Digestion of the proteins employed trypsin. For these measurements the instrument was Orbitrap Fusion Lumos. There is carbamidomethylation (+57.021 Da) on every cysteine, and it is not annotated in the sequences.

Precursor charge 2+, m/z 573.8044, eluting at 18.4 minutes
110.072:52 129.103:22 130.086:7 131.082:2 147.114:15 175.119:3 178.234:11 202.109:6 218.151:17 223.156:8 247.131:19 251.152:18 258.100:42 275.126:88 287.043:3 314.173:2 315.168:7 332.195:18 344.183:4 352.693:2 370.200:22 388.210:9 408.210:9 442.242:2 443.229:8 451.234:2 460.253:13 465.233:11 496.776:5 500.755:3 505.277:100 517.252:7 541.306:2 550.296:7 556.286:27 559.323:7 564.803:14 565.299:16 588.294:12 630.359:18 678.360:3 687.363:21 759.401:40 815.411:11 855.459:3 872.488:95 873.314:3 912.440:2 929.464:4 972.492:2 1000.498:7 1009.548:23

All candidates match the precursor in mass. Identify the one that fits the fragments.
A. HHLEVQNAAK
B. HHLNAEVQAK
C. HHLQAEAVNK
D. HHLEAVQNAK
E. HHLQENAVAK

Final answer: D, HHLEAVQNAK.

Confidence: near certain, 99%
Peak identities:
147.114,y1
218.151,y2
332.195,y3
460.253,y4
559.323,y5
630.359,y6
759.401,y7
872.488,y8
1009.548,y9
505.277,y9(2+)
275.126,b2
388.210,b3
517.252,b4
588.294,b5
687.363,b6
344.183,b6(2+)
815.411,b7
408.210,b7(2+)
929.464,b8
465.233,b8(2+)
1000.498,b9
500.755,b9(2+)
129.103,y1-H2O
130.086,y1-NH3
315.168,y3-NH3
442.242,y4-H2O
443.229,y4-NH3
855.459,y8-NH3
370.200,b3-H2O
912.440,b8-NH3
247.131,a2
564.803,precursor-H2O(2+)
565.299,precursor-NH3(2+)
223.156,internal HL-CO
251.152,internal HL
314.173,internal LEA
451.234,internal HLEA
110.072,immonium H